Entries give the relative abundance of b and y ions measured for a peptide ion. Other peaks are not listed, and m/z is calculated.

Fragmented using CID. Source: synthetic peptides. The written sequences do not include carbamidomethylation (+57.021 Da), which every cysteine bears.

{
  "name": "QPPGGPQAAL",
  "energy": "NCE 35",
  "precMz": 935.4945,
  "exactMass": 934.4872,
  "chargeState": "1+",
  "mzs": [437.214, 499.287, 534.267, 556.309, 710.383, 733.363, 804.400, 807.436],
  "intensities": [24, 24, 9, 6, 100, 12, 18, 3],
  "ann": ["b5", "y5", "b6", "y6", "y8", "b8", "b9", "y9"]
}

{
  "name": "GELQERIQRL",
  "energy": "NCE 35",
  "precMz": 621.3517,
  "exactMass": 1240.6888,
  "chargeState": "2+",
  "mzs": [288.203, 343.227, 416.262, 471.778, 528.320, 529.346, 555.804, 685.447, 713.358, 826.442, 954.500],
  "intensities": [3, 19, 6, 29, 100, 32, 23, 3, 6, 6, 13],
  "ann": ["y2", "y5(2+)", "y3", "y7(2+)", "y8(2+)", "y4", "b9(2+)", "y5", "b6", "b7", "b8"]
}

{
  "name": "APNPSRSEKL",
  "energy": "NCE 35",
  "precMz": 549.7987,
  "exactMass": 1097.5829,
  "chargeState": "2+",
  "mzs": [169.097, 260.197, 283.140, 408.732, 420.204, 465.754, 467.225, 476.271, 484.251, 514.280, 623.326, 632.373, 710.358, 719.405, 816.457, 839.401, 930.500, 967.496],
  "intensities": [3, 8, 6, 20, 2, 56, 4, 5, 100, 92, 5, 3, 2, 3, 77, 26, 26, 2],
  "ann": ["b2", "y2", "b3", "y7(2+)", "b8(2+)", "y8(2+)", "b5", "y4", "b9(2+)", "y9(2+)", "b6", "y5", "b7", "y6", "y7", "b8", "y8", "b9"]
}

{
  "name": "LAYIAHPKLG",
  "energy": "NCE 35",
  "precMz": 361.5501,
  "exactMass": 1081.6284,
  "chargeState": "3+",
  "mzs": [185.128, 189.123, 311.687, 335.190, 348.192, 368.229, 414.271, 447.763, 449.761, 485.279, 504.305, 551.330, 622.367],
  "intensities": [13, 2, 4, 4, 2, 2, 8, 1, 100, 53, 2, 2, 3],
  "ann": ["b2", "y2", "y6(2+)", "b6(2+)", "b3", "y7(2+)", "y4", "b8(2+)", "y8(2+)", "y9(2+)", "b9(2+)", "y5", "y6"]
}

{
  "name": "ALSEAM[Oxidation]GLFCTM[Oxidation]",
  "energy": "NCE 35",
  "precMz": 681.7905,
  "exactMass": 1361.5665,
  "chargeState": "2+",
  "mzs": [267.101, 272.160, 401.203, 427.132, 472.240, 574.200, 619.276, 744.305, 789.381, 891.341, 936.450, 962.378, 1091.421, 1096.480, 1178.453, 1197.528],
  "intensities": [10, 2, 4, 41, 5, 100, 25, 30, 86, 12, 42, 7, 2, 14, 2, 32],
  "ann": ["y2", "b3", "b4", "y3", "b5", "y4", "b6", "y6", "b8", "y7", "b9", "y8", "y9", "b10", "y10", "b11"]
}